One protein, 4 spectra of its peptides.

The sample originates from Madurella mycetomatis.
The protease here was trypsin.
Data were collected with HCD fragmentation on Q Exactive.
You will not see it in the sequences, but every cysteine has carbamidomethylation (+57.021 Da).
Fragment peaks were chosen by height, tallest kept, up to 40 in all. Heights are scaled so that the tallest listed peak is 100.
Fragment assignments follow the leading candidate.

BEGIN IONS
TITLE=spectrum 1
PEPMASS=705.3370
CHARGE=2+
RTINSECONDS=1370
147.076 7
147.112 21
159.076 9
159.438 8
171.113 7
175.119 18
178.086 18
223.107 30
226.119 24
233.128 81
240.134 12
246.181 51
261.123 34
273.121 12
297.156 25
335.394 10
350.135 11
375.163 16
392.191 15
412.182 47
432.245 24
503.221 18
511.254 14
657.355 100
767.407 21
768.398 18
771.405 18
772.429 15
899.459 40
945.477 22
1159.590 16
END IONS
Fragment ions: 147.112 [y1], 246.181 [y2], 432.245 [y4], 657.355 [y6], 899.459 [y8], 767.407 [y7-H2O], 223.107 [a2], 226.119 [internal QP], 233.128 [internal PY-CO], 261.123 [internal PY], 297.156 [internal PQA], 375.163 [internal PYN], 412.182 [internal PQAD], 503.221 [internal PYNQ], 511.254 [internal PQADV]
Interpretation: YSPYNQPQADVK
Estimated confidence: 0.99

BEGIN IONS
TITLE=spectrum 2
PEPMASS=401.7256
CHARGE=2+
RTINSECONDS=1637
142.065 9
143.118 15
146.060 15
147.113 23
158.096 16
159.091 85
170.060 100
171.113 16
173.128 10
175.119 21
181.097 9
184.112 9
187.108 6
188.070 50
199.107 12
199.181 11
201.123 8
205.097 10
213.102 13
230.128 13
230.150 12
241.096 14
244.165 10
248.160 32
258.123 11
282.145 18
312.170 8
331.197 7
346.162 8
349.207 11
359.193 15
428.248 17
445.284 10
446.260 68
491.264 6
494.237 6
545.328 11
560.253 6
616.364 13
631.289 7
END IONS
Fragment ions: 147.113 [y1], 248.160 [y2], 349.207 [y3], 446.260 [y4], 545.328 [y5], 616.364 [y6], 258.123 [b2], 230.150 [y2-H2O], 331.197 [y3-H2O], 428.248 [y4-H2O], 230.128 [a2], 143.118 [internal AV-CO], 171.113 [internal AV], 181.097 [internal PT-H2O], 199.107 [internal PT], 159.091 [imm. W]
Interpretation: WAVPTTK
Estimated confidence: 0.99

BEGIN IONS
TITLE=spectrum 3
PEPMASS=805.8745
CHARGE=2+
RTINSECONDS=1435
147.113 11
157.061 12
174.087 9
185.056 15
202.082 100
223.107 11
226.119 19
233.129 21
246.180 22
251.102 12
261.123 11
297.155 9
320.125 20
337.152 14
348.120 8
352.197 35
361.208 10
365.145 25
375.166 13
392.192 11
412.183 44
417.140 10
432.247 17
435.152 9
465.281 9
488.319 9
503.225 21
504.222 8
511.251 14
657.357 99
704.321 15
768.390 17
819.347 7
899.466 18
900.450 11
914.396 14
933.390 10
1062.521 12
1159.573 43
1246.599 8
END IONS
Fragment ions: 147.113 [y1], 246.180 [y2], 361.208 [y3], 432.247 [y4], 657.357 [y6], 899.466 [y8], 1062.521 [y9], 1159.573 [y10], 1246.599 [y11], 202.082 [b2], 365.145 [b3], 768.390 [y7-NH3], 185.056 [b2-NH3], 348.120 [b3-NH3], 435.152 [b4-NH3], 174.087 [a2], 337.152 [a3], 223.107 [internal YS-CO], 226.119 [internal QP], 233.129 [internal PY-CO], 251.102 [internal YS], 261.123 [internal PY], 297.155 [internal PQA], 375.166 [internal PYN], 412.183 [internal PQAD], 503.225 [internal PYNQ], 511.251 [internal PQADV]
Interpretation: SNYSPYNQPQADVK
Estimated confidence: 0.99

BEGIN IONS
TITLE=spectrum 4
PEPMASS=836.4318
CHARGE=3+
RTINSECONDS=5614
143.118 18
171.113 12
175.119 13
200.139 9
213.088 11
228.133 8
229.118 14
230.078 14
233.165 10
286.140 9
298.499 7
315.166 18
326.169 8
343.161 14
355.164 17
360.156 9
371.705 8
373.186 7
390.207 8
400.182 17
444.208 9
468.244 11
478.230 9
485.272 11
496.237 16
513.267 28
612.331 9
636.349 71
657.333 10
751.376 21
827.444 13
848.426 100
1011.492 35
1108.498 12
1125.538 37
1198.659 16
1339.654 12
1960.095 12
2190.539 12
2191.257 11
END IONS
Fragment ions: 175.119 [y1], 390.207 [y3], 636.349 [y5], 751.376 [y6], 848.426 [y7], 1011.492 [y8], 1125.538 [y9], 1339.654 [y11], 171.113 [b2], 286.140 [b3], 400.182 [b4], 513.267 [b5], 612.331 [b6], 373.186 [y3-NH3], 1108.498 [y9-NH3], 496.237 [b5-NH3], 143.118 [a2], 485.272 [a5], 200.139 [internal NI-CO], 213.088 [internal PD], 228.133 [internal NI], 229.118 [internal VE], 230.078 [internal DN], 315.166 [internal VNT], 343.161 [internal DNI], 360.156 [internal PDF]
Interpretation: AVDNIVSGAVELTLNYPDFVNTR
Estimated confidence: 0.99

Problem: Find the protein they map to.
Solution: Ferredoxin--NADP reductase (MMYC01_205425, A0A175W331).

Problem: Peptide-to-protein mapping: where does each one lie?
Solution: WAVPTTK (165-171), SNYSPYNQPQADVK (330-343), YSPYNQPQADVK (332-343), AVDNIVSGAVELTLNYPDFVNTR (466-488).

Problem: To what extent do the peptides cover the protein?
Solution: Of 516 residues, they cover 44 (9%).